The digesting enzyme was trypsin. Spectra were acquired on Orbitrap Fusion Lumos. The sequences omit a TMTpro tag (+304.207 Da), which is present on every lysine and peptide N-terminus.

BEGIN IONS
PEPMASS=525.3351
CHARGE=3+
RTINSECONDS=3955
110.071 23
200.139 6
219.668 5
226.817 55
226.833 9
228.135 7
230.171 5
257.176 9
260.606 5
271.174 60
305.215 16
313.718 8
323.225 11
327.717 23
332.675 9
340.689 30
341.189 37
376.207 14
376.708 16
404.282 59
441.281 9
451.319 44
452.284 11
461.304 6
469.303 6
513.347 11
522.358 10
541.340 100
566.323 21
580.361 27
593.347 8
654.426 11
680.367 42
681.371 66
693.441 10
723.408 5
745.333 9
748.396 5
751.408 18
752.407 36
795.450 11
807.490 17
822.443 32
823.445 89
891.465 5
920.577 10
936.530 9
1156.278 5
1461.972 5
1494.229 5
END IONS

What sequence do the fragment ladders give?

The precursor ion at m/z 525.3351 carries charge 3+, so its neutral mass is 1572.983 Da.

The y-ion series, read from the C-terminus, with a start of 19.018 (water plus a proton):
y1 451.319: +432.301 = K(+304.21)
y2 580.361: +129.042 = E
y3 693.441: +113.080 = L/I
y4 807.490: +114.049 = N
y5 920.577: +113.087 = L/I
Remaining mass between the last y ion and MH+: 653.41 = a gap (residues unknown)

b series, reading in from the N-terminus, initial value a proton (1.007):
b1 404.282: +403.275 = V with the terminal +304.21
b2 541.340: +137.058 = H
b3 654.426: +113.086 = L/I

Assigned peptide VHIINLEK, theoretical mass 1572.985 Da. These steps cannot tell L from I.

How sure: very high
Fragment matches: b_2 (541.340) | b_2(2+) (271.174) | b_1 (404.282) | y_1 (451.319) | y_2 (580.361) | imm(H) (110.071) | b_3(2+) (327.717) | y_4 (807.490) | cleaved tag (305.215) | a_2 (513.347) | b_3 (654.426) | y_5 (920.577) | y_3 (693.441) | b_5(2+) (441.281)